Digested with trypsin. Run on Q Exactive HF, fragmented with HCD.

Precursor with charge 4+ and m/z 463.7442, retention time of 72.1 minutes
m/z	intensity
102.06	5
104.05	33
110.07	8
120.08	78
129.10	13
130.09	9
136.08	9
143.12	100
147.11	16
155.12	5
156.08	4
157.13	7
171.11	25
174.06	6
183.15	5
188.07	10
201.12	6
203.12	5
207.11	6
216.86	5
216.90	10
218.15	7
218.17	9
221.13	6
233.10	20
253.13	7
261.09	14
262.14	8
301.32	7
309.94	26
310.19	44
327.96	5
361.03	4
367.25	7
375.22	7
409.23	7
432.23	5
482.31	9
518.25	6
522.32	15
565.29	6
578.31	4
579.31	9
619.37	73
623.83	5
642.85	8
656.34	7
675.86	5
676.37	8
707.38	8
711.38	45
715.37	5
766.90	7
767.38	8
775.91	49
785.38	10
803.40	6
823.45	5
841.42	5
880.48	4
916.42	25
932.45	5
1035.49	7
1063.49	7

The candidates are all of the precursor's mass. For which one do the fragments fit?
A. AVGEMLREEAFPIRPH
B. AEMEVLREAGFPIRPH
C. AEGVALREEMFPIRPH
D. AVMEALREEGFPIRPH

AVMEALREEGFPIRPH, labeled D.

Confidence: very high
Peak annotations:
* 102.06 = imm(E)
* 104.05 = imm(M)
* 110.07 = imm(H)
* 120.08 = imm(F)
* 143.12 = a2
* 156.08 = y1
* 171.11 = b2
* 233.10 = int(ME-CO)
* 253.13 = y2
* 261.09 = int(ME)
* 310.19 = y5 2+
* 367.25 = int(PIR)
* 409.23 = y3
* 522.32 = y4
* 619.37 = y5
* 675.86 = y11 2+
* 676.37 = y11 2+ isotope
* 711.38 = y12 2+
* 766.90 = y13-H2O 2+
* 775.91 = y13 2+
* 823.45 = y7
* 841.42 = y14 2+